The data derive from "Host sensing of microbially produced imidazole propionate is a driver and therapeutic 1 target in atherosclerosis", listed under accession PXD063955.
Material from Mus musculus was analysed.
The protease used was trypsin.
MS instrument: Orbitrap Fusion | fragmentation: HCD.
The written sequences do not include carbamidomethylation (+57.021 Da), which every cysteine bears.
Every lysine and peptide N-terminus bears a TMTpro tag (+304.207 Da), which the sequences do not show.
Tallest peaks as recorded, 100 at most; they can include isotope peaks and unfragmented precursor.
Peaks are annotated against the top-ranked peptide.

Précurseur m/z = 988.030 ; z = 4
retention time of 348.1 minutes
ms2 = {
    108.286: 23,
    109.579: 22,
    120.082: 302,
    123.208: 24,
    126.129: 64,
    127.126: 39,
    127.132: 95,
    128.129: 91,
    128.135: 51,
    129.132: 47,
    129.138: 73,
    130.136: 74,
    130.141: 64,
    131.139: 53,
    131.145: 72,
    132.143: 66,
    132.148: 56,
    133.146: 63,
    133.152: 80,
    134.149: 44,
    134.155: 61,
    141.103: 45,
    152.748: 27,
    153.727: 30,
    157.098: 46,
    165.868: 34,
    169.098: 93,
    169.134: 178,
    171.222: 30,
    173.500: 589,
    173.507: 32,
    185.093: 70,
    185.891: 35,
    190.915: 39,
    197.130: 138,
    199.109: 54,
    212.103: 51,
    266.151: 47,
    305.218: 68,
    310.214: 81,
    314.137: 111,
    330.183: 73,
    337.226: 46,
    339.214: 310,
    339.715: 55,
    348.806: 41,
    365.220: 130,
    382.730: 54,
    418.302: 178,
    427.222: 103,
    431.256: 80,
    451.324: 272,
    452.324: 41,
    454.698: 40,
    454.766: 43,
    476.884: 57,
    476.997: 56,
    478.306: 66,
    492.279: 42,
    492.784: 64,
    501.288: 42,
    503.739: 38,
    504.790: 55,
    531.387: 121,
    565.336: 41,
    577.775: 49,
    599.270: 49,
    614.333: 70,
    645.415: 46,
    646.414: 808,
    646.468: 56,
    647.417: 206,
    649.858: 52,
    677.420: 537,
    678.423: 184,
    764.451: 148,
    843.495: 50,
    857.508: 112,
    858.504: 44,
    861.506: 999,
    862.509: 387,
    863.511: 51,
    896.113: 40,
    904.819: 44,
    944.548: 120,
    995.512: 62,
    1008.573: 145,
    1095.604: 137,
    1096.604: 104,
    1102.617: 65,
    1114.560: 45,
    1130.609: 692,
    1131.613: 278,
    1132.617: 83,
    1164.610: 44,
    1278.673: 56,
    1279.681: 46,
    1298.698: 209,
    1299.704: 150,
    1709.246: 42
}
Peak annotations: {"861.506": "y5", "646.414": "b3", "1130.609": "b8", "677.420": "y3", "862.509": "y5 iso1", "339.214": "y3^2", "120.082": "Imm-F", "1131.613": "b8 iso1", "451.324": "y1", "1298.698": "b10", "647.417": "b3 iso1", "678.423": "y3 iso1", "418.302": "b1", "169.134": "internal PV-28", "1299.704": "b10 iso1", "764.451": "y4", "1008.573": "y6", "197.130": "internal PV", "1095.604": "y7", "365.220": "internal PAPV", "531.387": "b2", "944.548": "b6", "857.508": "b5", "314.137": "internal PTD", "1096.604": "y7 iso1", "427.222": "internal PTDL", "127.132": "tag reporter", "169.098": "internal PA", "128.129": "tag reporter", "1132.617": "b8 iso2", "310.214": "internal PVL", "133.152": "tag reporter", "431.256": "y5^2", "130.136": "tag reporter", "129.138": "tag reporter", "131.145": "tag reporter", "185.093": "internal SP", "305.218": "whole tag", "478.306": "internal PAPVL", "132.143": "tag reporter", "1102.617": "a8", "126.129": "tag reporter", "130.141": "tag reporter", "133.146": "tag reporter", "134.155": "tag reporter", "132.148": "tag reporter", "504.790": "y6^2", "339.715": "y3^2 iso1", "382.730": "y4^2", "199.109": "internal PT", "131.139": "tag reporter", "212.103": "internal PN", "863.511": "y5 iso2", "128.135": "tag reporter", "843.495": "y5-18", "266.151": "internal PAP", "129.132": "tag reporter", "157.098": "internal SP-28", "141.103": "internal PA-28", "134.149": "tag reporter", "858.504": "b5 iso1", "565.336": "internal PAPVLS", "452.324": "y1 iso1", "127.126": "tag reporter"}
Interpretation: ILDPNSGEPAPVLSSPTPTDLSTFLSFPSPEK
Estimated probability: 90%
Monoisotopic mass: 3948.0905 Da
Share of listed intensity explained: 82%
Bonds covered: 13 of 31
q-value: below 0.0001
Protein: Ran GTPase-activating protein 1 (Rangap1, P46061)
Precursor neutral mass: 3948.091 Da
Residues the ladder does not order: P4-N5, G7-E8, P9-A10, P11-L25, P30-E31